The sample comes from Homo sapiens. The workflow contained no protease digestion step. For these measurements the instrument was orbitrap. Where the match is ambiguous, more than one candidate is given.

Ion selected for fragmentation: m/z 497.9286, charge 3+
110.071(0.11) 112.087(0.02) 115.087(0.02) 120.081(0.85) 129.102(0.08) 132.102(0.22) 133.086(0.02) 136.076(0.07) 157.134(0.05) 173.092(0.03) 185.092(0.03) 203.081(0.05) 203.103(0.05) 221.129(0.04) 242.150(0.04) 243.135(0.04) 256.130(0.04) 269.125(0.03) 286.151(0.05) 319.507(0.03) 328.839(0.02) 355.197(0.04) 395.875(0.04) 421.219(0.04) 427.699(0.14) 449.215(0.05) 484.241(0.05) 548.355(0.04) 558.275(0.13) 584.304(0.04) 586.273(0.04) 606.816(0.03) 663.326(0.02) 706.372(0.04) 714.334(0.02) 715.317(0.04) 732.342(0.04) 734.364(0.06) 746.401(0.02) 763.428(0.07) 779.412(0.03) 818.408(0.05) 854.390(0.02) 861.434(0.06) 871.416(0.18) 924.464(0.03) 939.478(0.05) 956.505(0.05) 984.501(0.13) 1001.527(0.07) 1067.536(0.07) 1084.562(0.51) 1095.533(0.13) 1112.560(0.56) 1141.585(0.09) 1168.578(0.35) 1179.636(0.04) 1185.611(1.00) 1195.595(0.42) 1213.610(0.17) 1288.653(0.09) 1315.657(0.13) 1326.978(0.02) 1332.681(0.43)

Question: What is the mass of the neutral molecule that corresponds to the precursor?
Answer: 1490.764 Da [(m/z − 1.00728) × 3].

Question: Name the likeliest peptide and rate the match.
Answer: REYHERLQTFL
Est. probability: 99%
Could also be: n/a

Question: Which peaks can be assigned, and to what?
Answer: y1 132.102, b2 286.151, b3 449.215, b4 586.273, b5 715.317, b6 871.416, b7 984.501, b8 1112.560, b9 1213.610, b2-NH3 269.125, b6-NH3 854.390, b6-NH3++ 427.699, b7-NH3++ 484.241, b8-NH3 1095.533, b9-H2O 1195.595, a3 421.219, a4 558.275, a7 956.505, a8 1084.562, a9 1185.611, internal LQ 242.150, immonium H 110.071, immonium R-NH3 112.087, immonium F 120.081, immonium Y 136.076